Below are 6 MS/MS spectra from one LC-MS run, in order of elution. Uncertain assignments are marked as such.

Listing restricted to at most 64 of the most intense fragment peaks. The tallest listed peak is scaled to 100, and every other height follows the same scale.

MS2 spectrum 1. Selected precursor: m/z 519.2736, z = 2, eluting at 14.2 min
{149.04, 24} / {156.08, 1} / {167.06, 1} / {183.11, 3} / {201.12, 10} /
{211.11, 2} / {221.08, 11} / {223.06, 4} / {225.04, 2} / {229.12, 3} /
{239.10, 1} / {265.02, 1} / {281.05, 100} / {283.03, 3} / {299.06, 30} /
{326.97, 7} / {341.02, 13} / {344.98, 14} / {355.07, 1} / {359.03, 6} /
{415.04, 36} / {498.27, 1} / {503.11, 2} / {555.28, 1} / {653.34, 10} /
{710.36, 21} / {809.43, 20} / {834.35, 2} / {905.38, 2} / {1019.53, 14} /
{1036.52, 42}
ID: EVVGPNTKGH
Match probability: 90%
Matched peaks:
{149.04, 24} (unknown) / {156.08, 1} (y1) / {167.06, 1} (unknown) / {183.11, 3} (unknown) / {201.12, 10} (a2) /
{211.11, 2} (b2-H2O) / {221.08, 11} (unknown) / {223.06, 4} (unknown) / {225.04, 2} (unknown) / {229.12, 3} (b2) /
{239.10, 1} (unknown) / {265.02, 1} (unknown) / {281.05, 100} (unknown) / {283.03, 3} (unknown) / {299.06, 30} (unknown) /
{326.97, 7} (unknown) / {341.02, 13} (unknown) / {344.98, 14} (unknown) / {355.07, 1} (unknown) / {359.03, 6} (unknown) /
{415.04, 36} (unknown) / {498.27, 1} (unknown) / {503.11, 2} (unknown) / {555.28, 1} (unknown) / {653.34, 10} (y6) /
{710.36, 21} (y7) / {809.43, 20} (y8) / {834.35, 2} (unknown) / {905.38, 2} (unknown) / {1019.53, 14} (unknown) /
{1036.52, 42} (unknown)

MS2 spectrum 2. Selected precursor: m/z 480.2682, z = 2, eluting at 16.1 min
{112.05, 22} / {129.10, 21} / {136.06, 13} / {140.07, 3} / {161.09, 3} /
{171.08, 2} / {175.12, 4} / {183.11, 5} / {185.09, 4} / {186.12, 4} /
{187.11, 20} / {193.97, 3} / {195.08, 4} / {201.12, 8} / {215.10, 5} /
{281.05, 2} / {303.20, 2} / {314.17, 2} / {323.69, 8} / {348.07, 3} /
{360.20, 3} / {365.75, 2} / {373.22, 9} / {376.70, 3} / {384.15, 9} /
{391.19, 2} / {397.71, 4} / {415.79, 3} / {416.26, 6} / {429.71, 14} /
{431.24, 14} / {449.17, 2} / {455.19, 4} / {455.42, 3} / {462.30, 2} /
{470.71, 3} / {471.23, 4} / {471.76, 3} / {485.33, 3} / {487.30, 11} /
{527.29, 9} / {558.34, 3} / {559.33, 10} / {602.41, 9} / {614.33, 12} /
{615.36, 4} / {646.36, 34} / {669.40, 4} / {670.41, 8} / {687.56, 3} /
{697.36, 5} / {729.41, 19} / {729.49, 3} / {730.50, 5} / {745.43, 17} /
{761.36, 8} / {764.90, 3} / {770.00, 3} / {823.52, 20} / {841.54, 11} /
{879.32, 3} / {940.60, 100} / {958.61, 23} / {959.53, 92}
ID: DVVSKAANR
Match probability: 99%
Matched peaks:
{112.05, 22} (unknown) / {129.10, 21} (unknown) / {136.06, 13} (unknown) / {140.07, 3} (unknown) / {161.09, 3} (unknown) /
{171.08, 2} (unknown) / {175.12, 4} (y1) / {183.11, 5} (unknown) / {185.09, 4} (unknown) / {186.12, 4} (unknown) /
{187.11, 20} (a2) / {193.97, 3} (unknown) / {195.08, 4} (unknown) / {201.12, 8} (unknown) / {215.10, 5} (b2) /
{281.05, 2} (unknown) / {303.20, 2} (unknown) / {314.17, 2} (b3) / {323.69, 8} (y6^2+) / {348.07, 3} (unknown) /
{360.20, 3} (y3) / {365.75, 2} (unknown) / {373.22, 9} (y7^2+) / {376.70, 3} (unknown) / {384.15, 9} (unknown) /
{391.19, 2} (unknown) / {397.71, 4} (unknown) / {415.79, 3} (unknown) / {416.26, 6} (unknown) / {429.71, 14} (unknown) /
{431.24, 14} (y4) / {449.17, 2} (unknown) / {455.19, 4} (unknown) / {455.42, 3} (unknown) / {462.30, 2} (unknown) /
{470.71, 3} (unknown) / {471.23, 4} (unknown) / {471.76, 3} (p-NH3^2+) / {485.33, 3} (unknown) / {487.30, 11} (unknown) /
{527.29, 9} (unknown) / {558.34, 3} (unknown) / {559.33, 10} (y5) / {602.41, 9} (unknown) / {614.33, 12} (unknown) /
{615.36, 4} (unknown) / {646.36, 34} (y6) / {669.40, 4} (unknown) / {670.41, 8} (unknown) / {687.56, 3} (unknown) /
{697.36, 5} (unknown) / {729.41, 19} (unknown) / {729.49, 3} (unknown) / {730.50, 5} (unknown) / {745.43, 17} (y7) /
{761.36, 8} (unknown) / {764.90, 3} (unknown) / {770.00, 3} (unknown) / {823.52, 20} (unknown) / {841.54, 11} (unknown) /
{879.32, 3} (unknown) / {940.60, 100} (unknown) / {958.61, 23} (unknown) / {959.53, 92} (p)
Probable co-eluting peptide: ETGGGAAAVAR (2+), giving 416.26 (y4), 487.30 (y5), 558.34 (y6), 615.36 (y7), 729.41 (y9)

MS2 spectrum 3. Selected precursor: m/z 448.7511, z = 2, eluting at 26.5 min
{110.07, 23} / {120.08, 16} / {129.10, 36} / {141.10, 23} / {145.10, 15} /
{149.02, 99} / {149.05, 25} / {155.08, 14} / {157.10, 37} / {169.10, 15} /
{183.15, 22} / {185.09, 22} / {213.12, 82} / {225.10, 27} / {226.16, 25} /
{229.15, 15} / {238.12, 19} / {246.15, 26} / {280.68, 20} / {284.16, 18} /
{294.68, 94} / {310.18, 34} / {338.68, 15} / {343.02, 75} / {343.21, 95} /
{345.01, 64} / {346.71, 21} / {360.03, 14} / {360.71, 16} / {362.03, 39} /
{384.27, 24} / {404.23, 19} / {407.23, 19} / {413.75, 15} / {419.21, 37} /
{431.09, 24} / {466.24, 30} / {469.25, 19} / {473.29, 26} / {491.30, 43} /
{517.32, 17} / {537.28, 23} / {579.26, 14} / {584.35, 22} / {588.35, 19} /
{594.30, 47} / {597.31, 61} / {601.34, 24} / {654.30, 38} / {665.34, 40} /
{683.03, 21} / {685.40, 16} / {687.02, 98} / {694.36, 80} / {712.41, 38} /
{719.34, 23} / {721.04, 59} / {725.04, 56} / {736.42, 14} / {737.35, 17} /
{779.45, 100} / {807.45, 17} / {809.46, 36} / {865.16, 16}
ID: SPQRAGPLA
Match probability: 98%
Matched peaks:
{110.07, 23} (unknown) / {120.08, 16} (unknown) / {129.10, 36} (unknown) / {141.10, 23} (unknown) / {145.10, 15} (unknown) /
{149.02, 99} (unknown) / {149.05, 25} (unknown) / {155.08, 14} (unknown) / {157.10, 37} (a2) / {169.10, 15} (unknown) /
{183.15, 22} (unknown) / {185.09, 22} (b2) / {213.12, 82} (unknown) / {225.10, 27} (unknown) / {226.16, 25} (unknown) /
{229.15, 15} (unknown) / {238.12, 19} (unknown) / {246.15, 26} (unknown) / {280.68, 20} (unknown) / {284.16, 18} (unknown) /
{294.68, 94} (unknown) / {310.18, 34} (unknown) / {338.68, 15} (b7-H2O^2+) / {343.02, 75} (unknown) / {343.21, 95} (unknown) /
{345.01, 64} (unknown) / {346.71, 21} (unknown) / {360.03, 14} (unknown) / {360.71, 16} (unknown) / {362.03, 39} (unknown) /
{384.27, 24} (unknown) / {404.23, 19} (b8^2+) / {407.23, 19} (unknown) / {413.75, 15} (unknown) / {419.21, 37} (unknown) /
{431.09, 24} (unknown) / {466.24, 30} (unknown) / {469.25, 19} (b4) / {473.29, 26} (unknown) / {491.30, 43} (unknown) /
{517.32, 17} (unknown) / {537.28, 23} (unknown) / {579.26, 14} (unknown) / {584.35, 22} (y6) / {588.35, 19} (unknown) /
{594.30, 47} (unknown) / {597.31, 61} (b6) / {601.34, 24} (unknown) / {654.30, 38} (unknown) / {665.34, 40} (unknown) /
{683.03, 21} (unknown) / {685.40, 16} (unknown) / {687.02, 98} (unknown) / {694.36, 80} (b7) / {712.41, 38} (y7) /
{719.34, 23} (unknown) / {721.04, 59} (unknown) / {725.04, 56} (unknown) / {736.42, 14} (unknown) / {737.35, 17} (unknown) /
{779.45, 100} (a8) / {807.45, 17} (b8) / {809.46, 36} (y8) / {865.16, 16} (unknown)

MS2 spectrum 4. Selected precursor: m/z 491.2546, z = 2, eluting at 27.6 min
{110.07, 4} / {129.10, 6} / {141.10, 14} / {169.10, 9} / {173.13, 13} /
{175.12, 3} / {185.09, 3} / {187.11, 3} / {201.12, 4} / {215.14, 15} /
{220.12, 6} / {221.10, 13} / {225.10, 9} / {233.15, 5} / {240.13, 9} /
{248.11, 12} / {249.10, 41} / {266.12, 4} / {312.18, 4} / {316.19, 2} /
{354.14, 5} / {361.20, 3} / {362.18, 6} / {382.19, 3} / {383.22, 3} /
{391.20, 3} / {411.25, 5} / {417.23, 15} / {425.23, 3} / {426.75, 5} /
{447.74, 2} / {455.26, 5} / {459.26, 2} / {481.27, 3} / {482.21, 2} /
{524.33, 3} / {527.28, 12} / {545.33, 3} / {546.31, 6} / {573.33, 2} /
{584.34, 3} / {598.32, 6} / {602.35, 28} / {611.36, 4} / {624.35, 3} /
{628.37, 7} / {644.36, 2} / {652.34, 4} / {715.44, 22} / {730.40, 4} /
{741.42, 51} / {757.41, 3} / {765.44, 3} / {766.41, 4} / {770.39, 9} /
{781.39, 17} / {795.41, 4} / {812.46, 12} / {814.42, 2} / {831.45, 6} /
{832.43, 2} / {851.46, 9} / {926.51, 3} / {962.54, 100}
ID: SHEPKSPSL
Match probability: 60%
Could also be: SHEPVAGAIT (confidence 30%)
Different peptides fit this precursor.
Matched peaks (best match):
{110.07, 4} (Imm-H) / {129.10, 6} (unknown) / {141.10, 14} (unknown) / {169.10, 9} (unknown) / {173.13, 13} (unknown) /
{175.12, 3} (unknown) / {185.09, 3} (unknown) / {187.11, 3} (unknown) / {201.12, 4} (y2-H2O) / {215.14, 15} (unknown) /
{220.12, 6} (unknown) / {221.10, 13} (unknown) / {225.10, 9} (b2) / {233.15, 5} (unknown) / {240.13, 9} (unknown) /
{248.11, 12} (unknown) / {249.10, 41} (unknown) / {266.12, 4} (unknown) / {312.18, 4} (unknown) / {316.19, 2} (y3) /
{354.14, 5} (b3) / {361.20, 3} (unknown) / {362.18, 6} (unknown) / {382.19, 3} (b7^2+) / {383.22, 3} (unknown) /
{391.20, 3} (unknown) / {411.25, 5} (unknown) / {417.23, 15} (unknown) / {425.23, 3} (unknown) / {426.75, 5} (unknown) /
{447.74, 2} (y8^2+) / {455.26, 5} (unknown) / {459.26, 2} (unknown) / {481.27, 3} (unknown) / {482.21, 2} (unknown) /
{524.33, 3} (unknown) / {527.28, 12} (unknown) / {545.33, 3} (unknown) / {546.31, 6} (unknown) / {573.33, 2} (unknown) /
{584.34, 3} (unknown) / {598.32, 6} (unknown) / {602.35, 28} (unknown) / {611.36, 4} (unknown) / {624.35, 3} (unknown) /
{628.37, 7} (y6) / {644.36, 2} (unknown) / {652.34, 4} (unknown) / {715.44, 22} (unknown) / {730.40, 4} (unknown) /
{741.42, 51} (unknown) / {757.41, 3} (y7) / {765.44, 3} (unknown) / {766.41, 4} (unknown) / {770.39, 9} (unknown) /
{781.39, 17} (unknown) / {795.41, 4} (unknown) / {812.46, 12} (unknown) / {814.42, 2} (unknown) / {831.45, 6} (unknown) /
{832.43, 2} (unknown) / {851.46, 9} (unknown) / {926.51, 3} (unknown) / {962.54, 100} (unknown)

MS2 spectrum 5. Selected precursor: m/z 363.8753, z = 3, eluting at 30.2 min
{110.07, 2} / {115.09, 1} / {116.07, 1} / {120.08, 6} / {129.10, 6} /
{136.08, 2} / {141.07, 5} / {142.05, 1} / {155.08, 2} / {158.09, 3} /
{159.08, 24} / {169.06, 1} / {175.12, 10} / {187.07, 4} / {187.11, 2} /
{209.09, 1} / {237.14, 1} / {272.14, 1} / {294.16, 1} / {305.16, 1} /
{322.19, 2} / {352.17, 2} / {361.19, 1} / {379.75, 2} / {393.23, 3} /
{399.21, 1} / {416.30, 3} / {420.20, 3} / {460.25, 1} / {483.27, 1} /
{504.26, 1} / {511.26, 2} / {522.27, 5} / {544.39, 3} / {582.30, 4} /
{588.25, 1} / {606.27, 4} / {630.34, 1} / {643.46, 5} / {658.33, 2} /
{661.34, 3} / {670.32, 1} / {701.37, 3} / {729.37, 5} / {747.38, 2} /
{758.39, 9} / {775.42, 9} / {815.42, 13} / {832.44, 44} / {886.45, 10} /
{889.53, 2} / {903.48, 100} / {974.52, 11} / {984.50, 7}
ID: EAMDVKLKR
Match probability: 90%
Matched peaks:
{110.07, 2} (unknown) / {115.09, 1} (unknown) / {116.07, 1} (unknown) / {120.08, 6} (unknown) / {129.10, 6} (unknown) /
{136.08, 2} (unknown) / {141.07, 5} (unknown) / {142.05, 1} (unknown) / {155.08, 2} (unknown) / {158.09, 3} (y1-NH3) /
{159.08, 24} (unknown) / {169.06, 1} (unknown) / {175.12, 10} (y1) / {187.07, 4} (unknown) / {187.11, 2} (unknown) /
{209.09, 1} (unknown) / {237.14, 1} (unknown) / {272.14, 1} (unknown) / {294.16, 1} (unknown) / {305.16, 1} (unknown) /
{322.19, 2} (unknown) / {352.17, 2} (unknown) / {361.19, 1} (unknown) / {379.75, 2} (y6^2+) / {393.23, 3} (unknown) /
{399.21, 1} (unknown) / {416.30, 3} (y3) / {420.20, 3} (unknown) / {460.25, 1} (unknown) / {483.27, 1} (unknown) /
{504.26, 1} (unknown) / {511.26, 2} (unknown) / {522.27, 5} (unknown) / {544.39, 3} (y4) / {582.30, 4} (unknown) /
{588.25, 1} (unknown) / {606.27, 4} (unknown) / {630.34, 1} (unknown) / {643.46, 5} (y5) / {658.33, 2} (unknown) /
{661.34, 3} (unknown) / {670.32, 1} (unknown) / {701.37, 3} (unknown) / {729.37, 5} (unknown) / {747.38, 2} (unknown) /
{758.39, 9} (unknown) / {775.42, 9} (unknown) / {815.42, 13} (unknown) / {832.44, 44} (unknown) / {886.45, 10} (unknown) /
{889.53, 2} (y7) / {903.48, 100} (unknown) / {974.52, 11} (unknown) / {984.50, 7} (unknown)

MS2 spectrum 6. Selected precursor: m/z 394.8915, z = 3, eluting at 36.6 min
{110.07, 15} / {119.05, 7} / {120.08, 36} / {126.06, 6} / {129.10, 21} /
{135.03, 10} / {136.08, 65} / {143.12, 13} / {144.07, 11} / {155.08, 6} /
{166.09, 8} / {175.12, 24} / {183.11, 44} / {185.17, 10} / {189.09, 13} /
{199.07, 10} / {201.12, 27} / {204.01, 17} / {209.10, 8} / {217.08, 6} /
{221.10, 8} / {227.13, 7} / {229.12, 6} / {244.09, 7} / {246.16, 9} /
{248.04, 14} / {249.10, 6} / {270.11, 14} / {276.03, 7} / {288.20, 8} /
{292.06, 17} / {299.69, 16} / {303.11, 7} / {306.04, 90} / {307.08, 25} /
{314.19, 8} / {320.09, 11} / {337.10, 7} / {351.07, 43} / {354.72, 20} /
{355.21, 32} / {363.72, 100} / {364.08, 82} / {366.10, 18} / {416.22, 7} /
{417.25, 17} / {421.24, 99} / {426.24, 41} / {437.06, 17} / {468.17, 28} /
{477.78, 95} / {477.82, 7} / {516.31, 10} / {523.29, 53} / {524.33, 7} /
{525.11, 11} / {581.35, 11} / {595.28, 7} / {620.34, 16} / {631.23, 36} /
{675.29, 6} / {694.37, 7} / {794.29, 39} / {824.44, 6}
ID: EVIDQGPIRR
Match probability: 99%
Matched peaks:
{110.07, 15} (unknown) / {119.05, 7} (unknown) / {120.08, 36} (unknown) / {126.06, 6} (unknown) / {129.10, 21} (unknown) /
{135.03, 10} (unknown) / {136.08, 65} (unknown) / {143.12, 13} (unknown) / {144.07, 11} (unknown) / {155.08, 6} (unknown) /
{166.09, 8} (unknown) / {175.12, 24} (y1) / {183.11, 44} (unknown) / {185.17, 10} (unknown) / {189.09, 13} (unknown) /
{199.07, 10} (unknown) / {201.12, 27} (a2) / {204.01, 17} (unknown) / {209.10, 8} (unknown) / {217.08, 6} (unknown) /
{221.10, 8} (unknown) / {227.13, 7} (unknown) / {229.12, 6} (b2) / {244.09, 7} (unknown) / {246.16, 9} (unknown) /
{248.04, 14} (unknown) / {249.10, 6} (unknown) / {270.11, 14} (unknown) / {276.03, 7} (unknown) / {288.20, 8} (unknown) /
{292.06, 17} (unknown) / {299.69, 16} (y5^2+) / {303.11, 7} (unknown) / {306.04, 90} (unknown) / {307.08, 25} (unknown) /
{314.19, 8} (y2-NH3) / {320.09, 11} (unknown) / {337.10, 7} (unknown) / {351.07, 43} (unknown) / {354.72, 20} (unknown) /
{355.21, 32} (y6-NH3^2+) / {363.72, 100} (y6^2+) / {364.08, 82} (unknown) / {366.10, 18} (unknown) / {416.22, 7} (unknown) /
{417.25, 17} (unknown) / {421.24, 99} (y7^2+) / {426.24, 41} (unknown) / {437.06, 17} (unknown) / {468.17, 28} (unknown) /
{477.78, 95} (y8^2+) / {477.82, 7} (unknown) / {516.31, 10} (unknown) / {523.29, 53} (unknown) / {524.33, 7} (y4-NH3) /
{525.11, 11} (unknown) / {581.35, 11} (y5-NH3) / {595.28, 7} (unknown) / {620.34, 16} (unknown) / {631.23, 36} (unknown) /
{675.29, 6} (unknown) / {694.37, 7} (unknown) / {794.29, 39} (unknown) / {824.44, 6} (y7-NH3)

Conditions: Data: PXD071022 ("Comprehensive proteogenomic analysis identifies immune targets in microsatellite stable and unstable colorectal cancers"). The sample is from Homo sapiens. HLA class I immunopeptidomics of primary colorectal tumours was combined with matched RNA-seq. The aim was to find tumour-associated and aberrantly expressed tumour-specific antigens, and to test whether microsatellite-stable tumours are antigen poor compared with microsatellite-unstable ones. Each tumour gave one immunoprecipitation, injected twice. Experimental condition: material: primary tumor tissue (colon); clinical group: colorectal adenocarcinoma; extract: HLA class I peptides (W6/32 immunoprecipitation). A protease was not used on the sample before the peptides were measured. Data were collected on Orbitrap Ascend.